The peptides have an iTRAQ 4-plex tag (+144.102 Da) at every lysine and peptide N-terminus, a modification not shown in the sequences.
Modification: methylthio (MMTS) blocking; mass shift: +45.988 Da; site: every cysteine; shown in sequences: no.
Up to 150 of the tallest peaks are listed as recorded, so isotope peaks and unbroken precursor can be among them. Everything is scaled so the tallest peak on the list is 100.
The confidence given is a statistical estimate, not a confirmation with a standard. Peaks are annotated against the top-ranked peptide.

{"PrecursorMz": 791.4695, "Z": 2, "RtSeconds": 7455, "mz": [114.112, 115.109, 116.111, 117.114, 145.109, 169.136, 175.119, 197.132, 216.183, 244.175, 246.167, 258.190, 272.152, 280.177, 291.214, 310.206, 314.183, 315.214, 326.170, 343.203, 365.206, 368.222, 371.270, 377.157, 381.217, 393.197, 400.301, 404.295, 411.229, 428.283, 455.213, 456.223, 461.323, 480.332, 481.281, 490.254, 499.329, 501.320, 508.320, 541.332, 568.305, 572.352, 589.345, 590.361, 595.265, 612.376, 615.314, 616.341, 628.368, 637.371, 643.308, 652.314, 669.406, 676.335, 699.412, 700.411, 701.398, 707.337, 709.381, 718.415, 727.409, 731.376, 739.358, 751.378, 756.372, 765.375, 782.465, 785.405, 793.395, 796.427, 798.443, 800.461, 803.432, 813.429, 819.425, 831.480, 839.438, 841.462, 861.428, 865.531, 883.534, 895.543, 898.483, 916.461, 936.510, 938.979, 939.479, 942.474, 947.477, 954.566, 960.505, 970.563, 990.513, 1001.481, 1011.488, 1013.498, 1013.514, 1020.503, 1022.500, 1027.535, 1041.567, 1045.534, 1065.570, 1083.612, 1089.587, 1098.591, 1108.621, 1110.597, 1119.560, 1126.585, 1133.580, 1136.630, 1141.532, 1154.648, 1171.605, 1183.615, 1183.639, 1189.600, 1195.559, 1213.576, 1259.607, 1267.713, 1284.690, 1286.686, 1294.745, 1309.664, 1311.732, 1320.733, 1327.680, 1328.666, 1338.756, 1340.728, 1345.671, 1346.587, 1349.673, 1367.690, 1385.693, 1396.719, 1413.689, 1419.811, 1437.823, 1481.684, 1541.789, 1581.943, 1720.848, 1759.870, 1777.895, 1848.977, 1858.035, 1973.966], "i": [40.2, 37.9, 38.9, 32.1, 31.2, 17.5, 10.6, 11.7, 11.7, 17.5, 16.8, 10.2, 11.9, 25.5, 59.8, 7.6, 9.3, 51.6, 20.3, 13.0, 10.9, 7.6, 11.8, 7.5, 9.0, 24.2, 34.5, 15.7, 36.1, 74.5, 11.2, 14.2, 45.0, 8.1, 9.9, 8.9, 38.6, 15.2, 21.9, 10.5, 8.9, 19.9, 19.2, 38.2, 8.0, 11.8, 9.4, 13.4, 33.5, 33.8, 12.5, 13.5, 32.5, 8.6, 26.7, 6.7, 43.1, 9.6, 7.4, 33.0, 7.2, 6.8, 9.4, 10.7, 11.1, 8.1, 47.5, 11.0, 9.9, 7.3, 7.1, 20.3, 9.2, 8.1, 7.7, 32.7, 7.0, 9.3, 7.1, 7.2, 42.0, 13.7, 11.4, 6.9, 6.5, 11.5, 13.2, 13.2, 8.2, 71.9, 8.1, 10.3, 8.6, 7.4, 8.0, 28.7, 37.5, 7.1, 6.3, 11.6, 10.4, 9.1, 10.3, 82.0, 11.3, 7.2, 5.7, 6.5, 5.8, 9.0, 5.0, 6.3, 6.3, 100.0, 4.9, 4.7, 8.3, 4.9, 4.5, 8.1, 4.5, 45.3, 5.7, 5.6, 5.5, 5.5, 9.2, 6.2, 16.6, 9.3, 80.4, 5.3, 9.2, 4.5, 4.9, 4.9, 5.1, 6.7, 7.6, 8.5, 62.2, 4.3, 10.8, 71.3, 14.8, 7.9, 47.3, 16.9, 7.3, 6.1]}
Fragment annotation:
175.119,y1 +R
541.332,y5
612.376,y6 +A
669.406,y7 +G
883.534,y9 +TL
954.566,y10 +A
1083.612,y11 +E
1154.648,y12 +A
1267.713,y13 +L
1338.756,y14 +A
244.175,b1 +V
315.214,b2 +A
499.329,b4 +LA
628.368,b5 +E
699.412,b6 +A
800.461,b7 +T
970.563,b9 +LG
314.183,y3-NH3
411.229,y4-NH3
865.531,y9-H2O
1136.630,y12-H2O
1320.733,y14-H2O
895.543,b8-H2O
216.183,a1
400.301,a3
782.465,prec-H2O++
1581.943,prec
145.109,tag ion
114.112,tag reporter
115.109,tag reporter
116.111,tag reporter
117.114,tag reporter
700.411,b6 13C
Best match: VALAEATLGAIPGVR (prob. 99%)
Calculated mass: 1580.9372 Da; Share of listed intensity explained: 42%; Bond coverage: 11 of 14; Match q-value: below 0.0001; Order taken from the database: I11-V14

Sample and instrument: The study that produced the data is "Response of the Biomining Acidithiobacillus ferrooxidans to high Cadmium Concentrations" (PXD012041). The sample derives from Acidithiobacillus ferrooxidans ATCC 53993. Recorded for this sample: strain: ATCC 53993; material: cells; itraq mix: control (114), adapted to 100 mM CdSO4 (115), 60 min shock in 75 mM CdSO4 (116). The digesting enzyme was trypsin. Run on TripleTOF 5600.